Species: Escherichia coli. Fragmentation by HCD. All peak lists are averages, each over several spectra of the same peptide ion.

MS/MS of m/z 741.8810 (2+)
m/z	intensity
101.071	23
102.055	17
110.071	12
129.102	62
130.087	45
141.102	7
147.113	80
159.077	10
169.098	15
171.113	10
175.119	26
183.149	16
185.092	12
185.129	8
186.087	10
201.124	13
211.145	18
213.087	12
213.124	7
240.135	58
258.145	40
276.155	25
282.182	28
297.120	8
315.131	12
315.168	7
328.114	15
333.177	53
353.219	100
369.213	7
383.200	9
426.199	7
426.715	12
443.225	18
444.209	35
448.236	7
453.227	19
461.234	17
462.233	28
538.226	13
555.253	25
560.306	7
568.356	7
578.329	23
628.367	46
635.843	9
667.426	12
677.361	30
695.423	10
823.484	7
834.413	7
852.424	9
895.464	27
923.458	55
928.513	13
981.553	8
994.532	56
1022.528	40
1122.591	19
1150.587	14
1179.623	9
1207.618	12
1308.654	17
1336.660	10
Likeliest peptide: PDDARPLSAVQGEK
Probability: 99%
Mods: none | Formula: C62H103N19O23 | Intensity explained: 72% | Bond coverage: 10 of 13 | Species: Escherichia coli
Fragment matches: y1 at 147.113, y1-18 at 129.102, a10 at 994.532, b9 at 923.458, y3 at 333.177, y1-17 at 130.087, b10 at 1022.528, y2-18 at 258.145, y4-17 at 444.209, b9(2+) at 462.233, a9 at 895.464, y2 at 276.155, b5 at 555.253, imm Q at 101.071, y11(2+) at 578.329, b9-18(2+) at 453.227, a11 at 1122.591, int(PL) at 211.145, y4-18 at 443.225, y4 at 461.234, imm E at 102.055, a13 at 1308.654, int(PL-28) at 183.149, b3 at 328.114, b11 at 1150.587, int(LS) at 201.124, y9 at 928.513, b5-17 at 538.226, b8(2+) at 426.715, b12 at 1207.618, a2 at 185.092, b2 at 213.087, int(QGE) at 315.131, int(QG) at 186.087, int(SA) at 159.077, b13 at 1336.660, int(AV) at 171.113, a12 at 1179.623, b8 at 852.424, y12(2+) at 635.843, b7(2+) at 383.200, int(QGE-18) at 297.120, b8-18 at 834.413, y5 at 560.306, y3-18 at 315.168, int(PLSA) at 369.213